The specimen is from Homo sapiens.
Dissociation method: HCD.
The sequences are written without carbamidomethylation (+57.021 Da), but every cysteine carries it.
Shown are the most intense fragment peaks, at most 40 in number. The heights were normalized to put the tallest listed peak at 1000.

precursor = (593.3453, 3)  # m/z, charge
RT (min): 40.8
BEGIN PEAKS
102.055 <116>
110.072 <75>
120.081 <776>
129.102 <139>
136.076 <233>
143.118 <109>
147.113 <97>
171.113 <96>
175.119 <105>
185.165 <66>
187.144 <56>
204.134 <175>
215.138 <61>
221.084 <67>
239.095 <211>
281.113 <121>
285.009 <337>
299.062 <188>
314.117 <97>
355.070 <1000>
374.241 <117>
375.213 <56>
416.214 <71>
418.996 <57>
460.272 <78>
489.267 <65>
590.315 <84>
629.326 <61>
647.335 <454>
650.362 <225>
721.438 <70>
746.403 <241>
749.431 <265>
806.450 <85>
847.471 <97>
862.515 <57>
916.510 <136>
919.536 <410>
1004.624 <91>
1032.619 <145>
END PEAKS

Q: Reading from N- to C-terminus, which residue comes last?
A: K, that is, lysine.

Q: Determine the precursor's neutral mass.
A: In daltons, 1777.014, from (m/z − 1.00728) × 3.

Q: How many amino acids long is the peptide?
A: A total of 18 residues.

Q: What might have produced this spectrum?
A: IPRPGEVLGLVGTN(deam)GIGK
Match probability: 0.99
Close rivals: none close

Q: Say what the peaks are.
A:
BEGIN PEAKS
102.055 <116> immonium E
110.072 <75> ?
120.081 <776> ?
129.102 <139> y1-H2O
136.076 <233> ?
143.118 <109> ?
147.113 <97> y1
171.113 <96> ?
175.119 <105> b3-H2O 2+
185.165 <66> ?
187.144 <56> ?
204.134 <175> y2
215.138 <61> ?
221.084 <67> ?
239.095 <211> ?
281.113 <121> ?
285.009 <337> ?
299.062 <188> ?
314.117 <97> ?
355.070 <1000> ?
374.241 <117> y4
375.213 <56> ?
416.214 <71> ?
418.996 <57> ?
460.272 <78> b9 2+
489.267 <65> y5
590.315 <84> y6
629.326 <61> y7-H2O
647.335 <454> y7
650.362 <225> b6
721.438 <70> a7
746.403 <241> y8
749.431 <265> b7
806.450 <85> ?
847.471 <97> ?
862.515 <57> b8
916.510 <136> y10
919.536 <410> b9
1004.624 <91> a10
1032.619 <145> b10
END PEAKS

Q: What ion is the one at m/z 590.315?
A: At m/z 590.315 the ion is y6, which denotes the last 6 residues (TNGIGK), charge 1+.

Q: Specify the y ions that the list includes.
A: y1, y2, y4, y5, y6, y7, y8 and y10.

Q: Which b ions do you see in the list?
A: b6, b7, b8, b9 and b10.